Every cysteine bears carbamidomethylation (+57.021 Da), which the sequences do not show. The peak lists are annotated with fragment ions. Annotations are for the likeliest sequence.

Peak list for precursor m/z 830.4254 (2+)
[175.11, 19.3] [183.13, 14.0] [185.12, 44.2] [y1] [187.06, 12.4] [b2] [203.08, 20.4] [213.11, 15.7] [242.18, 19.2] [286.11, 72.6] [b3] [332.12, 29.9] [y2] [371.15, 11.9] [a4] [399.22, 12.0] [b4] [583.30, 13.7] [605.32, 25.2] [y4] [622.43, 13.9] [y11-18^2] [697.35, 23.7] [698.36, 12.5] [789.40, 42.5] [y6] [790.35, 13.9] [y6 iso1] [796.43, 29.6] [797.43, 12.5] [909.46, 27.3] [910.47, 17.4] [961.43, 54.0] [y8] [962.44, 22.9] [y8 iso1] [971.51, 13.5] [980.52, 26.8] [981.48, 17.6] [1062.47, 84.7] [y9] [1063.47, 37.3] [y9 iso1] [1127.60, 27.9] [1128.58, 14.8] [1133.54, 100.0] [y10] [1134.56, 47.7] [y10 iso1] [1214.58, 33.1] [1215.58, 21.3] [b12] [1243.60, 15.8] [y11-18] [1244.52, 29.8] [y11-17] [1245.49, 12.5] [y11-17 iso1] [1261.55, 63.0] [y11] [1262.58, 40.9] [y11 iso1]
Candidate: ADVIQATGDAICIFR[Label:13C(6)15N(4)]
P(correct): 0.99
Modifications: a heavy SILAC label on R15; Molecular formula: C65[13C]6H116N16[15N]4O23S; Calculated mass: 1658.8326 Da; Organism: Homo sapiens; Residues whose order the peaks leave open: A1-D2, G8-D9, A10-I11

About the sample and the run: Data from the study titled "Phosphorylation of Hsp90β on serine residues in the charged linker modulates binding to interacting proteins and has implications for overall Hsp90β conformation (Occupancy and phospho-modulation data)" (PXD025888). This sample is of Homo sapiens origin. The data come from Orbitrap Fusion. Low-resolution MS/MS; allow 0.5 m/z on fragment masses.